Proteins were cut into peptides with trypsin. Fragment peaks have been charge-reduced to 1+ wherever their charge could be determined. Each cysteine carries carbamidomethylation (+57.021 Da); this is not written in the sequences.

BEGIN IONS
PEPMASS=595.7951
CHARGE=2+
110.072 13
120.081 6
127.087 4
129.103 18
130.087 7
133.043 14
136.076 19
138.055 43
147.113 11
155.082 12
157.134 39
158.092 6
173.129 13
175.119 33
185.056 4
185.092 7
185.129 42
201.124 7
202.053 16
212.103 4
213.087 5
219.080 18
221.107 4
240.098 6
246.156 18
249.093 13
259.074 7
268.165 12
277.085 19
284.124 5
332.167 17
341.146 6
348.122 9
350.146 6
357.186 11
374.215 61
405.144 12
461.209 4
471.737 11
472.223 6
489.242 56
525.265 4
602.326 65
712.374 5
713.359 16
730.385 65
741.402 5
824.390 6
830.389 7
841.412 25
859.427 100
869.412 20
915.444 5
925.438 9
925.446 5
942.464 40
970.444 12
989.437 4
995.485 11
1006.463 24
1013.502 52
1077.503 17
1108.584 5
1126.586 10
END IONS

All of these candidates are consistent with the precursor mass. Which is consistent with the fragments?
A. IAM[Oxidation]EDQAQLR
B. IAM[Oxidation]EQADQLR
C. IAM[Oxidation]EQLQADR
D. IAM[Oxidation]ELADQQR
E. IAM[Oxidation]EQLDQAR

E. Matches (b and y ions) = 8 for A, 9 for B, 10 for C, 8 for D and 12 for E.

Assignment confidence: 0.99
Peak annotations: 175.119 (y1) | 246.156 (y2) | 374.215 (y3) | 489.242 (y4) | 602.326 (y5) | 730.385 (y6) | 859.427 (y7) | 1006.463 (y8) | 1077.503 (y9) | 185.129 (b2) | 332.167 (b3) | 461.209 (b4) | 158.092 (y1-NH3) | 357.186 (y3-NH3) | 712.374 (y6-H2O) | 713.359 (y6-NH3) | 841.412 (y7-H2O) | 942.464 (y8-CH4SO) | 989.437 (y8-NH3) | 1013.502 (y9-CH4SO) | 268.165 (b3-CH4SO) | 525.265 (b5-CH4SO) | 157.134 (a2) | 219.080 (internal-AM[Oxidation]) | 249.093 (internal-M[Oxidation]E-CO) | 259.074 (internal-M[Oxidation]E-H2O) | 277.085 (internal-M[Oxidation]E) | 348.122 (internal-AM[Oxidation]E) | 405.144 (internal-M[Oxidation]EQ)